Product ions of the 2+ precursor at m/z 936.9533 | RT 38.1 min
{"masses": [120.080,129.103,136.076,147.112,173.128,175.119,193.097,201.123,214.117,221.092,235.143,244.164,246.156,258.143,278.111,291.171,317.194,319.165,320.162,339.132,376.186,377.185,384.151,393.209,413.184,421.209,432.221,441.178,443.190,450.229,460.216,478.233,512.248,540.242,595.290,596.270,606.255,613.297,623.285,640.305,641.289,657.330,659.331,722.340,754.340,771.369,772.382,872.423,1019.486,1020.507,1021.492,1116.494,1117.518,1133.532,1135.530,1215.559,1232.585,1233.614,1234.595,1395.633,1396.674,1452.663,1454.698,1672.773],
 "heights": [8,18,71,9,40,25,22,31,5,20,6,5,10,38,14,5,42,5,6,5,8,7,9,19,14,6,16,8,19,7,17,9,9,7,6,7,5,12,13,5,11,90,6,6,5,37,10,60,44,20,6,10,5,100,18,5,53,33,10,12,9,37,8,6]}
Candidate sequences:
* SLGYGYVNFTNPQDAAR: 0.99
Theoretical neutral mass: 1871.8802 Da
Precursor error: +6.3 ppm
Species: Arabidopsis thaliana
Peaks accounted for: 120.080 -> imm F; 136.076 -> imm Y; 173.128 -> a(2); 175.119 -> y(1); 193.097 -> GY-CO internal; 201.123 -> b(2); 214.117 -> VN internal; 221.092 -> GY internal; 246.156 -> y(2); 258.143 -> b(3); 278.111 -> GYG internal; 317.194 -> y(3); 320.162 -> GYV internal; 421.209 -> b(4); 432.221 -> y(4); 441.178 -> GYGY internal; 460.216 -> b(5)-H2O; 478.233 -> b(5); 613.297 -> a(6); 623.285 -> b(6)-H2O; 640.305 -> y(6)-NH3; 641.289 -> b(6); 657.330 -> y(6); 722.340 -> b(7)-H2O; 754.340 -> y(7)-NH3; 771.369 -> y(7); 872.423 -> y(8); 1019.486 -> y(9); 1116.494 -> y(10)-NH3; 1133.532 -> y(10); 1215.559 -> y(11)-NH3; 1232.585 -> y(11); 1452.663 -> y(13); 1672.773 -> y(15)

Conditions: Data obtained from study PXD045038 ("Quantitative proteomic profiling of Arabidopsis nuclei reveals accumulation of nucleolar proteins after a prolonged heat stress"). The biological source of the sample is Arabidopsis thaliana. Recorded for this sample: strain: Col-0; material: seedling nuclei; time: 15-day-old seedlings; medium: MS medium with 1% sucrose; extract: nuclear protein extract. Proteins were proteolysed with trypsin. Instrument used: Q Exactive Plus.